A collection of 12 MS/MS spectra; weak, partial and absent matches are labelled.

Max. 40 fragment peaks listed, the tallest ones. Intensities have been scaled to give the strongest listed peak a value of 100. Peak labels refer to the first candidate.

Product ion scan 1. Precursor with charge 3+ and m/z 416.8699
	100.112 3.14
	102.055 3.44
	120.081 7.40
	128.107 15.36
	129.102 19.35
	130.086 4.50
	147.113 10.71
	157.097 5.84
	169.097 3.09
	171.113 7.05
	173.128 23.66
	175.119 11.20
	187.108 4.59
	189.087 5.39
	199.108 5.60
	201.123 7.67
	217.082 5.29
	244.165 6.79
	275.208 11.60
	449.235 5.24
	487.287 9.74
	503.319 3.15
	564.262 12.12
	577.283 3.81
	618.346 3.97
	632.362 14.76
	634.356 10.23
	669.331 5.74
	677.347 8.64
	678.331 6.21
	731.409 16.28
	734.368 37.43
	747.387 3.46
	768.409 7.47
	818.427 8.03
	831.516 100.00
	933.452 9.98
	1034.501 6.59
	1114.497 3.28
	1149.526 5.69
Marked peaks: 147.11: y1, 275.21: y2, 503.32: y4, 618.35: y5, 747.39: y6, 818.43: y7, 933.45: y8, 1034.50: y9, 1149.53: y10, 129.10: y1-H2O, 130.09: y1-NH3, 187.11: a2, 102.06: imm(E)
Peptide: VDTDAEDVEKK
Match confidence: high, 99%
Alternative assignments: none close
Calculated monoisotopic mass: 1247.5881 Da
Backbone bonds with an ion: 9 of 10
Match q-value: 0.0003
Source protein: Heterogeneous nuclear ribonucleoprotein R (LOC104245871, A0A1U7YM09)
Protein positions: 94-104
Residues whose order the peaks leave open: V8-E9

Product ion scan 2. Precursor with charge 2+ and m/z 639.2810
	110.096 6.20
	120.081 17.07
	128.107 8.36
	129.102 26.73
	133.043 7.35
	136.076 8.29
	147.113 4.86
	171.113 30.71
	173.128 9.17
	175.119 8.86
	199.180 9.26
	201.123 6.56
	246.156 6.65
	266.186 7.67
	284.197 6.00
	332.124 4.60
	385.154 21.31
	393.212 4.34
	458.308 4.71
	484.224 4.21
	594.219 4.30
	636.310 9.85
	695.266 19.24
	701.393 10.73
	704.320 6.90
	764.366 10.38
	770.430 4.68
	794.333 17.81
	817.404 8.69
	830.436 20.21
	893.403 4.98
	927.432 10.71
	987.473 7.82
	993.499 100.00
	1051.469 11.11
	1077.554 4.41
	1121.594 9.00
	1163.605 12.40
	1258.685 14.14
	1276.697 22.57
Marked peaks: 147.11: y1, 594.22: y5, 695.27: y6, 794.33: y7, 893.40: y8, 385.15: b3, 484.22: b4, 129.10: y1-H2O, 133.04: imm(C(cam))
Peptide: [-17.0265]-QLC[+57.0215]VVTC[+57.0215]GDDK
Match confidence: fairly high, 90%
Alternative assignments: none close
Calculated monoisotopic mass: 1276.5428 Da
Backbone bonds with an ion: 5 of 10
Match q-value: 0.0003
Residues whose order the peaks leave open: Q1-C3, C7-D10

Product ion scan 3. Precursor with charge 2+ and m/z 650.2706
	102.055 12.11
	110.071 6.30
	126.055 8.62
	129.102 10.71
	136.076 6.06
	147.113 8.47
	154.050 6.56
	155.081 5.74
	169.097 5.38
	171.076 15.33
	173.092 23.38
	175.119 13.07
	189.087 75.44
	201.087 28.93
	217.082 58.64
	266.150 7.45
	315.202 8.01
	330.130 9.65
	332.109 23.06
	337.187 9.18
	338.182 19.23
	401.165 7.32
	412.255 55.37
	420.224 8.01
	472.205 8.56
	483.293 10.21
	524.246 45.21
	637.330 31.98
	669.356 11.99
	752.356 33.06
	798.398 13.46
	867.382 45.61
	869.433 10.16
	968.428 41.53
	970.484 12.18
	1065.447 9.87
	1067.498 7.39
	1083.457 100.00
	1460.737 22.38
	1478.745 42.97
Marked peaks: 175.12: y1, 338.18: y2, 524.25: y4, 637.33: y5, 752.36: y6, 867.38: y7, 968.43: y8, 1083.46: y9, 217.08: b2, 332.11: b3, 1065.45: y9-H2O, 189.09: a2, 401.17: internal DDLG, 102.06: imm(E), 136.08: imm(Y)
Peptide: SEDTDDLGEYR
Match confidence: high, 99%
Alternative assignments: none close
Calculated monoisotopic mass: 1298.5263 Da
Backbone bonds with an ion: 8 of 10
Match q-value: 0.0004
Residues whose order the peaks leave open: S1-E2, G8-E9

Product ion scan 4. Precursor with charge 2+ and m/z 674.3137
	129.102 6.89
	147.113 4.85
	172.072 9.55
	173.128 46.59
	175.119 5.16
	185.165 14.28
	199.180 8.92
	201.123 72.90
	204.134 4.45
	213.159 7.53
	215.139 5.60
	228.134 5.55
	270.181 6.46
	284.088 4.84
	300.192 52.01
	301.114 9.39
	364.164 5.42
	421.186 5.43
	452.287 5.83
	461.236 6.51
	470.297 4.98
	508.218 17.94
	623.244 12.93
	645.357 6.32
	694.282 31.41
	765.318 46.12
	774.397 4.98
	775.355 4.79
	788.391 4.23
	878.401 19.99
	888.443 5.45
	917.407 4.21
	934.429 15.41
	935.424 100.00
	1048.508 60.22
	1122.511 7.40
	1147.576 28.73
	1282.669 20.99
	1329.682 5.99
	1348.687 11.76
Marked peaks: 147.11: y1, 461.24: y4, 645.36: y6, 774.40: y7, 934.43: y8, 172.07: b2, 301.11: b3, 129.10: y1-H2O, 917.41: y8-NH3, 284.09: b3-NH3
Peptide: GNELC[+57.0215]EAIEANK
Match confidence: fairly high, 90%
Alternative assignments: none close
Calculated monoisotopic mass: 1346.6136 Da
Backbone bonds with an ion: 7 of 11
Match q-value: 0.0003
Residues whose order the peaks leave open: G1-N2, A7-I8, E9-N11

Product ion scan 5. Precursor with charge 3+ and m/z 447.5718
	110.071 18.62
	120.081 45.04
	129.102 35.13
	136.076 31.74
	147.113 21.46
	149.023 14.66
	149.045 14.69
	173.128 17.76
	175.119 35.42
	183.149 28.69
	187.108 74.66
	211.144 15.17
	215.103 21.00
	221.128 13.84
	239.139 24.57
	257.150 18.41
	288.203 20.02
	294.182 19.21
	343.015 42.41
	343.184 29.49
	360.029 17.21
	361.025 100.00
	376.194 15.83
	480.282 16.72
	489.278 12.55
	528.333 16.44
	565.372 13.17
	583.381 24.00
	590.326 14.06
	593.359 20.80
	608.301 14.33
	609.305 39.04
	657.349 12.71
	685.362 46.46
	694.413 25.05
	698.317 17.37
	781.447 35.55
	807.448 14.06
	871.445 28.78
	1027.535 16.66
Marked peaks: 175.12: y1, 657.35: y5, 871.45: y7, 1027.54: y9, 343.18: y9^3, 215.10: b2, 807.45: y7-CH4SO, 187.11: a2, 110.07: imm(H)
Peptide: DVVGVDVVM[+15.9949]HVR
Match confidence: fairly high, 90%
Alternative assignments: none close
Calculated monoisotopic mass: 1339.6918 Da
Backbone bonds with an ion: 5 of 11
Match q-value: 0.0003
Residues whose order the peaks leave open: D1-V2, G4-V5, D6-V7, V8-V11

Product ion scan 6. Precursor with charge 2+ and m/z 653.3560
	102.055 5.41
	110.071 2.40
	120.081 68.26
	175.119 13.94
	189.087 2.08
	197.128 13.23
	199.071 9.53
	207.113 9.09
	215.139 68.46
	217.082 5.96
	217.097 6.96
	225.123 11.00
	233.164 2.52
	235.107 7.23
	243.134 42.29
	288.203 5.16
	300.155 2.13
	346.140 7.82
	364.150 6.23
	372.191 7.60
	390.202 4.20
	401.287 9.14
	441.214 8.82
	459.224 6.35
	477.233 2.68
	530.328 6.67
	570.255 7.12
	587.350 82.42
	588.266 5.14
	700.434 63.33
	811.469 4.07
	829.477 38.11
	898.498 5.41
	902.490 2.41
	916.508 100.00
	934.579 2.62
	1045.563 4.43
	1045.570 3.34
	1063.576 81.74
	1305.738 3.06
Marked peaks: 175.12: y1, 288.20: y2, 401.29: y3, 530.33: y4, 587.35: y5, 700.43: y6, 829.48: y7, 916.51: y8, 1063.58: y9, 243.13: b2, 390.20: b3, 477.23: b4, 811.47: y7-H2O, 898.50: y8-H2O, 1045.57: y9-H2O, 225.12: b2-H2O, 372.19: b3-H2O, 459.22: b4-H2O, 588.27: b5-H2O, 102.06: a1, 215.14: a2, 189.09: internal SE-CO, 199.07: internal SE-H2O, 207.11: internal FS-CO, 217.08: internal SE, 217.10: internal FS-H2O, 235.11: internal FS, 300.16: internal EIG, 346.14: internal FSE-H2O, 364.15: internal FSE, 120.08: imm(F)
Peptide: ELFSEIGELIR
Match confidence: high, 99%
Alternative assignments: none close
Calculated monoisotopic mass: 1304.6976 Da
Backbone bonds with an ion: 9 of 10
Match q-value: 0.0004
Residues whose order the peaks leave open: E1-L2

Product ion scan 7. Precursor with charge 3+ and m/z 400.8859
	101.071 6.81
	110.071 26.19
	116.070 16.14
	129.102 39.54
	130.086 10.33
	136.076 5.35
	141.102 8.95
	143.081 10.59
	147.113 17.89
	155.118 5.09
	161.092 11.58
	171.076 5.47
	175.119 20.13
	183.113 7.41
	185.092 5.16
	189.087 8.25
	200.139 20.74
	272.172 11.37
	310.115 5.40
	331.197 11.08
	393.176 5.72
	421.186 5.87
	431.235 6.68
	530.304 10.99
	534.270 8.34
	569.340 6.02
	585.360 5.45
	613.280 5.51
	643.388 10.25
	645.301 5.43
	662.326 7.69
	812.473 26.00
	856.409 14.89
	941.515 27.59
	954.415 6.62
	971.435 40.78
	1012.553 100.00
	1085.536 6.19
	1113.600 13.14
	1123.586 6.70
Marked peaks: 175.12: y1, 272.17: y2, 569.34: y5, 812.47: y7, 941.52: y8, 1012.55: y9, 1113.60: y10, 189.09: b2, 171.08: b2-H2O, 161.09: a2
Peptide: STAESRPTVPR
Match confidence: medium, 80%
Alternative assignments: something else, very low, 20%

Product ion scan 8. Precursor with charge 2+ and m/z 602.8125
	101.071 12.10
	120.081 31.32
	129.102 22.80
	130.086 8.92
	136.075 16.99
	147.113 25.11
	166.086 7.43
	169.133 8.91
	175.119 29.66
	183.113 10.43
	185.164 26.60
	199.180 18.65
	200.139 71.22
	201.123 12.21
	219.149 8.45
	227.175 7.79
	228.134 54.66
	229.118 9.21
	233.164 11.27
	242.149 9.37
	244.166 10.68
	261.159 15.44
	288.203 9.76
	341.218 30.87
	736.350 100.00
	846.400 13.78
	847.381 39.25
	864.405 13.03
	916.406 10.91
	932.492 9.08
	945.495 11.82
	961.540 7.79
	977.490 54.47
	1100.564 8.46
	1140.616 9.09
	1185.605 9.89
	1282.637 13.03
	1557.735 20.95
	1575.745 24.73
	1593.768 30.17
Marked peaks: 147.11: y1, 736.35: y6, 864.41: y7, 977.49: y8, 228.13: b2, 341.22: b3, 129.10: y1-H2O, 130.09: y1-NH3, 846.40: y7-H2O, 847.38: y7-NH3, 200.14: a2, 199.18: internal LL-CO, 227.18: internal LL, 242.15: internal LQ, 101.07: imm(Q), 120.08: imm(F)
Peptide: NLLQPSEFEK
Match confidence: fairly high, 90%
Alternative assignments: none close
Calculated monoisotopic mass: 1203.6136 Da
Backbone bonds with an ion: 4 of 9
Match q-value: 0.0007
Residues whose order the peaks leave open: N1-L2, P5-E9

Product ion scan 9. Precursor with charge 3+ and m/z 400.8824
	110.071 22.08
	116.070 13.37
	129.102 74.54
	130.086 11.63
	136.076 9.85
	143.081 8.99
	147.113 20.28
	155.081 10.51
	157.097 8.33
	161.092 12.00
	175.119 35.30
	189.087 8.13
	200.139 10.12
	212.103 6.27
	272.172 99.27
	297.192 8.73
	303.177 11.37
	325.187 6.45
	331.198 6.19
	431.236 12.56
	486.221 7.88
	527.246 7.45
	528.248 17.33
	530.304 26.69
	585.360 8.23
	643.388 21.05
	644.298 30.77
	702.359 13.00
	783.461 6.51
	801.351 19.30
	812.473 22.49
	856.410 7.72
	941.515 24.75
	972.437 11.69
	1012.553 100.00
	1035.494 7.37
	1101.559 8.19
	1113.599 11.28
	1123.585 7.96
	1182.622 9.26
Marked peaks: 175.12: y1, 272.17: y2, 812.47: y7, 941.52: y8, 1012.55: y9, 1113.60: y10, 189.09: b2, 161.09: a2
Peptide: STAESRPTVPR
Match confidence: high, 99%
Alternative assignments: none close
Calculated monoisotopic mass: 1199.6258 Da
Backbone bonds with an ion: 6 of 10
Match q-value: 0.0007
Residues whose order the peaks leave open: S5-V9

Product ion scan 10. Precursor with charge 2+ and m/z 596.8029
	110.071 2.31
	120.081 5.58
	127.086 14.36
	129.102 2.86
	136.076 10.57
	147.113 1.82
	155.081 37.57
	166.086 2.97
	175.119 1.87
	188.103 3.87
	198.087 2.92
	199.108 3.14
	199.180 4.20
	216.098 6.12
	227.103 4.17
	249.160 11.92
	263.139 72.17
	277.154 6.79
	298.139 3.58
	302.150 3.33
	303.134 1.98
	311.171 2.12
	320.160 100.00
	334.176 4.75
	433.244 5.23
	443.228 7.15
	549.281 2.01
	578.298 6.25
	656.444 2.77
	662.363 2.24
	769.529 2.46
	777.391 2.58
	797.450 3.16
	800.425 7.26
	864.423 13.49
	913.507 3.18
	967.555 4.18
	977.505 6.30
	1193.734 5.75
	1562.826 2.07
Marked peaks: 175.12: y1, 549.28: y4, 662.36: y5, 777.39: y6, 864.42: y7, 977.51: y8, 216.10: b2, 800.43: y7-CH4SO, 913.51: y8-CH4SO, 198.09: b2-H2O, 311.17: b3-H2O, 188.10: a2
Peptide: NTISDLLM[+15.9949]NR
Match confidence: fairly high, 90%
Alternative assignments: none close
Calculated monoisotopic mass: 1191.5918 Da
Backbone bonds with an ion: 6 of 9
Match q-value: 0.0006
Residues whose order the peaks leave open: N1-T2, L7-N9

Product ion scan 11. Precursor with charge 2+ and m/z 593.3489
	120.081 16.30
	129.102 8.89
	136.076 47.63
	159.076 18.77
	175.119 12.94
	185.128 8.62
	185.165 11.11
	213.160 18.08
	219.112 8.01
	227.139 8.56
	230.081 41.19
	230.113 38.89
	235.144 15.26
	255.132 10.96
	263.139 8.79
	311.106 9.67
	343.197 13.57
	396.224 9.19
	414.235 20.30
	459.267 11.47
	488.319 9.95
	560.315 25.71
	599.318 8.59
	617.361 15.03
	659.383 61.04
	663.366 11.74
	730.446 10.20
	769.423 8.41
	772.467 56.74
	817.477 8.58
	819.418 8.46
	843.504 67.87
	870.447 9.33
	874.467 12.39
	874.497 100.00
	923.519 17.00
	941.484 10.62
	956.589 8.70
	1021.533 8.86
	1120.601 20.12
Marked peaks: 175.12: y1, 459.27: y4, 560.32: y5, 659.38: y6, 772.47: y7, 843.50: y8, 956.59: y9, 159.08: b2, 230.11: b3, 343.20: b4, 414.24: b5, 396.22: b5-H2O, 185.13: internal AL, 185.17: internal IV-CO, 213.16: internal IV
Peptide: SAALAIVTLNGR
Match confidence: high, 99%
Alternative assignments: none close
Calculated monoisotopic mass: 1184.6877 Da
Backbone bonds with an ion: 8 of 11
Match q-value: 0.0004
Residues whose order the peaks leave open: S1-A2, L9-G11

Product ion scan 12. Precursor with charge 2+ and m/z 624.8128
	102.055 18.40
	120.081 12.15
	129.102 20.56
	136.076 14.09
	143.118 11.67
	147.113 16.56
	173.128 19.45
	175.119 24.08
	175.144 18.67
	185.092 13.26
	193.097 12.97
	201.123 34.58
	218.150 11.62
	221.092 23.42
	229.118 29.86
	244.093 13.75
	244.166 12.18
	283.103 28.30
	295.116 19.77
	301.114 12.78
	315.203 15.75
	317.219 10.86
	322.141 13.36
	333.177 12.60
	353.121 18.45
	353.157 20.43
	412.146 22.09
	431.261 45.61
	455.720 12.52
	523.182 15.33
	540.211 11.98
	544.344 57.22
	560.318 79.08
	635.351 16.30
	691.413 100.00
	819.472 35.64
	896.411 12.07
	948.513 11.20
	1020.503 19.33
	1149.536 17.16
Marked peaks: 147.11: y1, 218.15: y2, 333.18: y3, 1020.50: y9, 1149.54: y10, 229.12: b2, 129.10: y1-H2O, 201.12: a2, 102.06: imm(E)
Peptide: VEAEM[+15.9949]NIIDAK
Match confidence: high, 99%
Alternative assignments: none close
Calculated monoisotopic mass: 1247.6068 Da
Backbone bonds with an ion: 5 of 10
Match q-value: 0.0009
Residues whose order the peaks leave open: A3-I8

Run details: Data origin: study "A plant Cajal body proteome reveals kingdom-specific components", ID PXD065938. organism=Nicotiana benthamiana. Protein cleavage by trypsin. Fragment peaks have been charge-reduced to 1+ wherever their charge could be determined.